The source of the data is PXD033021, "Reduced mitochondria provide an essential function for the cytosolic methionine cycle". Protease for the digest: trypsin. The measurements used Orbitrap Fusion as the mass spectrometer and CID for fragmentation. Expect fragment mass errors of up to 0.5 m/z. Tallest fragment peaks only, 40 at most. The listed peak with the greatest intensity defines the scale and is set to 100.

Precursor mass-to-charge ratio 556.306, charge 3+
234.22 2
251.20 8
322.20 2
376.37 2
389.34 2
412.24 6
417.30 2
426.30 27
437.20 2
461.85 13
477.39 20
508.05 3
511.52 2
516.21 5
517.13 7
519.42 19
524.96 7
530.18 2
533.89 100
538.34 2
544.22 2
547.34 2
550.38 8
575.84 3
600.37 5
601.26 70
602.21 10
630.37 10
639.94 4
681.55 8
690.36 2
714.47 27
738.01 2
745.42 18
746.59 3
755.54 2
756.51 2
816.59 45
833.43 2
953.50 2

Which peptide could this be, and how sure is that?
* (tmt)-QGADLHADLQTLR | 0.99

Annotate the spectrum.
389.34 = y3+; 517.13 = y4+; 630.37 = y5+; 745.42 = y6+; 816.59 = y7+; 953.50 = y8+; 477.39 = y8++; 533.89 = y9++; 601.26 = b4+; 714.47 = b5+; 426.30 = b6++; 461.85 = b7++; 519.42 = b8++; 575.84 = b9++; 639.94 = b10++; 524.96 = y9-H2O++; 681.55 = b11-H2O++; 550.38 = precursor-H2O+++; 602.21 = b4+ M+1; 746.59 = y6+ M+1

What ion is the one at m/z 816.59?
The identity of the m/z 816.59 peak is y7+: the last 7 residues (ADLQTLR), charge 1+.